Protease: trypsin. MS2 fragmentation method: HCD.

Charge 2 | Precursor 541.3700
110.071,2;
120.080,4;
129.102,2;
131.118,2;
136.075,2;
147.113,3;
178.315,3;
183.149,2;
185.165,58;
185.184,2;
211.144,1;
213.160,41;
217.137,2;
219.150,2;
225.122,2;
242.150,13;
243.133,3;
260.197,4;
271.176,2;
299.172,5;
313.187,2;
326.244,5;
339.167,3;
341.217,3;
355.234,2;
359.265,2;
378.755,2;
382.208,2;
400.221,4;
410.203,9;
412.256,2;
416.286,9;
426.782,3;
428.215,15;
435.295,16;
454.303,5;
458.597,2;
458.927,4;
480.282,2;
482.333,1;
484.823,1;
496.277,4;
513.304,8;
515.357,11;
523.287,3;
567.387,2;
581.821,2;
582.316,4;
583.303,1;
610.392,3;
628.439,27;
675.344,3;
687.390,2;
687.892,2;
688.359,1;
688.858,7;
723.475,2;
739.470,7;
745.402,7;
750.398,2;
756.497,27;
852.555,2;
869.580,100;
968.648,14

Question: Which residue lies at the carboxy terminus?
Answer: It is lysine (K).

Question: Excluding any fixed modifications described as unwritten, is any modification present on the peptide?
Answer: The answer is no.

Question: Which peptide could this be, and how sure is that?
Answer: IVLQLVGVLK (0.99)

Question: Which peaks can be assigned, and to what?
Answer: 147.113 y(1), 260.197 y(2), 359.265 y(3), 416.286 y(4), 515.357 y(5), 628.439 y(6), 756.497 y(7), 378.755 y(7)^2+, 869.580 y(8), 435.295 y(8)^2+, 968.648 y(9), 213.160 b(2), 326.244 b(3), 454.303 b(4), 567.387 b(5), 723.475 b(7), 129.102 y(1)-H2O, 739.470 y(7)-NH3, 852.555 y(8)-NH3, 426.782 y(8)-NH3^2+, 185.165 a(2), 242.150 int. LQ, 341.217 int. VLQ, 355.234 int. LQL

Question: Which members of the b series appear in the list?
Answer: b2, b3, b4, b5 and b7.

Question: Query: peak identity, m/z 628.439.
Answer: At m/z 628.439 the ion is y(6), which denotes the last 6 residues (LVGVLK), charge 1+.